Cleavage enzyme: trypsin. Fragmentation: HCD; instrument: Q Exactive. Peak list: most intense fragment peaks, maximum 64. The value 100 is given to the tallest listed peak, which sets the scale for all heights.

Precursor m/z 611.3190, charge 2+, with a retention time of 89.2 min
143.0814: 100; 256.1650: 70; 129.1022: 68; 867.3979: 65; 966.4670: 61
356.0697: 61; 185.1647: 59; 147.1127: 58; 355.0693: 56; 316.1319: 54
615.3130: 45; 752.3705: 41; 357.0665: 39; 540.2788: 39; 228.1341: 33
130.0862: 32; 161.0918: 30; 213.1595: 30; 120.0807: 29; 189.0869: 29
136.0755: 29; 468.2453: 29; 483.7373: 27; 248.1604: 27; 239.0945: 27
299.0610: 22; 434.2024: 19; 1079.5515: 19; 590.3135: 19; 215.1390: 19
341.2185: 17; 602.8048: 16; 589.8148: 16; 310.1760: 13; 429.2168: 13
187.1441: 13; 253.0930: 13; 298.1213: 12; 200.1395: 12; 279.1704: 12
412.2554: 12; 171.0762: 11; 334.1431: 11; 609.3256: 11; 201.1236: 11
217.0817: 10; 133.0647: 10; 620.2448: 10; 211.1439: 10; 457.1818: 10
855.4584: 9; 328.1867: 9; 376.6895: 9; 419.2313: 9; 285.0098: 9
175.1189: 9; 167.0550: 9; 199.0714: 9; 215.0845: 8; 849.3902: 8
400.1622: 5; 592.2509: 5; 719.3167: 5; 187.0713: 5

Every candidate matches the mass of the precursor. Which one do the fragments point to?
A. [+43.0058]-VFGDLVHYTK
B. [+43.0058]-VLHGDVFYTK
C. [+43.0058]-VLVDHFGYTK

It's C: [+43.0058]-VLVDHFGYTK. b and y ions that find a matching peak: 5 for A, 8 for B and 14 for C.

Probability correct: 90%
Ion assignments:
143.0814 → b1
256.1650 → b2
129.1022 → y1-H2O
867.3979 → y7
966.4670 → y8
185.1647 → internal LV-CO
147.1127 → y1
615.3130 → y5
752.3705 → y6
540.2788 → y9(2+)
130.0862 → y1-NH3
213.1595 → internal LV
120.0807 → immonium F
136.0755 → immonium Y
468.2453 → y4
483.7373 → y8(2+)
248.1604 → y2
434.2024 → y7(2+)
1079.5515 → y9
602.8048 → precursor-NH3(2+)
253.0930 → internal DH
457.1818 → internal DHFG
328.1867 → internal LVD
376.6895 → y6(2+)
849.3902 → y7-H2O
400.1622 → internal DHF